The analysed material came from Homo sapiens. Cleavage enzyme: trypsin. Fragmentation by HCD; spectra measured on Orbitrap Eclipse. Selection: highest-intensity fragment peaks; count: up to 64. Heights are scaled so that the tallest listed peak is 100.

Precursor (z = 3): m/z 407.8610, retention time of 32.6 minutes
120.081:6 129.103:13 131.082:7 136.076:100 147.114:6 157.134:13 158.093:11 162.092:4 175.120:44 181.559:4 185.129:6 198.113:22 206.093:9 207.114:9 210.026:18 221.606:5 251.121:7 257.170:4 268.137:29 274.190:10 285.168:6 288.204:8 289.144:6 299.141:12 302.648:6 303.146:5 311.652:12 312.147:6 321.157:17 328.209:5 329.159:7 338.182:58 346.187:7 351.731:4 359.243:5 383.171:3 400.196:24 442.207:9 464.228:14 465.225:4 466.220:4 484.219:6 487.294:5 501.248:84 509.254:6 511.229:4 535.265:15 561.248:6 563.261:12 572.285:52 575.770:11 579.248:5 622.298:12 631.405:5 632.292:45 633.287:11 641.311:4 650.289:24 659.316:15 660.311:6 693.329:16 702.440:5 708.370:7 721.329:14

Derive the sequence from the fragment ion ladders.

A neutral mass of 1220.561 Da follows from the precursor at m/z 407.8610 with charge 3+.

Beginning at water plus a proton (19.018), read the y ions from the C-terminus:
y1 175.120: +156.102 = R
y2 338.182: +163.062 = Y
y3 501.248: +163.066 = Y
y4 572.285: +71.037 = A
y5 659.316: +87.031 = S
Subtracting the last y ion from MH+: 562.25 = a gap, left open

b series, N-terminal residue first, counted from a proton (1.007):
b 285.168: +284.161 = a gap (could be Q + R, in either order)
b 400.196: +115.028 = D
b 563.261: +163.065 = Y
b 650.289: +87.028 = S
b 721.329: +71.040 = A
Taking water and the last b ion from MH+ leaves 482.23 = a gap, left open

Putting the steps together: [284.161 Da]DYSAYYR. This is not a full sequence.

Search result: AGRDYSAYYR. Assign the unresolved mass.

AGR weighs 284.160, for the gap of 284.161.
Peptide mass: 1220.557 Da (calculated).

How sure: very strong
Marked peaks:
175.12  y1
338.18  y2
501.25  y3
572.29  y4
659.32  y5
575.77  y9^2+
285.17  b3
400.20  b4
563.26  b5
650.29  b6
721.33  b7
158.09  y1-NH3
321.16  y2-NH3
484.22  y3-NH3
641.31  y5-H2O
383.17  b4-NH3
257.17  a3
535.27  a5
622.30  a6
693.33  a7
329.16  GRD internal
136.08  imm(Y)